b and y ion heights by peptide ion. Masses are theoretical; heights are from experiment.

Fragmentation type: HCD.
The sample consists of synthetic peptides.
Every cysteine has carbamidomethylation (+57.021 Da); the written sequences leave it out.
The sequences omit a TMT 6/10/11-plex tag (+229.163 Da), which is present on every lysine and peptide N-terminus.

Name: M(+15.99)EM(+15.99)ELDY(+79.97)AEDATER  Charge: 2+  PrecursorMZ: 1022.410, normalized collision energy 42
	476.246; 100% y4
	175.119; 58% y1
	591.273; 19% y5
	1034.383; 16% y8
	304.162; 13% y2
	405.209; 9% y3
	377.206; 6% b1
	791.353; 6% y7
	506.248; 4% b2
	720.316; 4% y6
	1149.410; 4% y9
	1262.494; 4% y10
	782.326; 1% b4
	1010.437; 1% b6

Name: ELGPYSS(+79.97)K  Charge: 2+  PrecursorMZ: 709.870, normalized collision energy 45
	359.213; 100% b1
	472.297; 33% b2
	529.318; 32% b3
	376.276; 29% y1
	789.434; 9% b5
	626.371; 4% b4
	876.466; 3% b6

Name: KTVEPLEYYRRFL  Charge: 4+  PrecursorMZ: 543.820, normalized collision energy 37
	458.797; 100% b4++
	507.323; 28% b5++
	394.276; 27% b3++
	628.387; 24% b7++
	563.865; 23% b6++
	459.253; 15% y6++
	344.742; 10% b2++
	294.218; 7% b1++
	693.364; 5% y10++
	435.271; 4% y3
	580.003; 3% b10+++
	793.422; 3% y12++
	132.102; 2% y1
	377.722; 2% y5++
	709.918; 2% b8++
	742.898; 2% y11++
	916.587; 2% b4
	279.170; 1% y2
	523.775; 1% y7++
	587.428; 1% b1

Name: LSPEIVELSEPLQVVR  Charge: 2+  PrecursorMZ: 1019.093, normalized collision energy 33
	430.286; 100% b2
	343.254; 88% b1
	711.451; 71% y6
	1607.900; 59% y14
	656.382; 43% b4
	1694.932; 38% y15
	997.577; 35% b7
	769.466; 33% b5
	1268.721; 31% y11
	1040.610; 30% y9
	1169.652; 29% y10
	175.119; 25% y1
	868.534; 24% b6
	927.526; 23% y8
	1326.735; 23% b10
	1110.661; 16% b8
	1381.805; 16% y12
	840.494; 9% y7
	1197.693; 9% b9
	274.187; 6% y2
	373.256; 6% y3
	1510.848; 5% y13
	501.314; 4% y4
	1664.931; 4% b13
	1863.068; 3% b15
	1536.872; 2% b12
	1763.999; 1% b14

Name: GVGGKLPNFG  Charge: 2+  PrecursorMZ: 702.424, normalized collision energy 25
	485.826; 100% b6++
	664.908; 72% b9++
	591.374; 60% b8++
	386.260; 34% b2
	434.203; 33% y4
	429.284; 19% b5++
	287.192; 15% b1
	970.645; 14% b6
	1018.588; 13% y8
	443.282; 7% b3
	534.352; 5% b7++
	857.561; 5% b5
	547.287; 4% y5
	961.567; 3% y7
	1117.657; 3% y9
	337.151; 2% y3
	500.303; 2% b4